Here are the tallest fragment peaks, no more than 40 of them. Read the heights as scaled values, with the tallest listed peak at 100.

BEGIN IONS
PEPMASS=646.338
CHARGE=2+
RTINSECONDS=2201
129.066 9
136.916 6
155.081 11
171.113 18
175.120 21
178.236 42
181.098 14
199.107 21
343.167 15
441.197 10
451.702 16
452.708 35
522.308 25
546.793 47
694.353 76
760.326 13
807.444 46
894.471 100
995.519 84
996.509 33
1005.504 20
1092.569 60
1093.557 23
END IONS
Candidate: AGAPTSLGDFTVR
Probability: 99%
Intensity explained: 70% | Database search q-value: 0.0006 | Precursor neutral mass: 1290.661 Da | Residues the ladder does not order: A1-G2, G8-D9, F10-V12
Annotation: b_2 at 129.066, internal LG at 171.113, y_1 at 175.120, internal PT-H2O at 181.098, internal PT at 199.107, y_4 at 522.308, y_10 2+ at 546.793, y_6 at 694.353, y_7 at 807.444, y_8 at 894.471, y_9 at 995.519, y_10 at 1092.569

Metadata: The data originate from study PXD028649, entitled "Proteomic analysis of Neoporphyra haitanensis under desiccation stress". The biological source of the sample is Pyropia haitanensis. Recorded for this sample: material: thalli; treatment: hydrated (control). Digested with trypsin. Instrument: Orbitrap Fusion Lumos; fragmentation: HCD.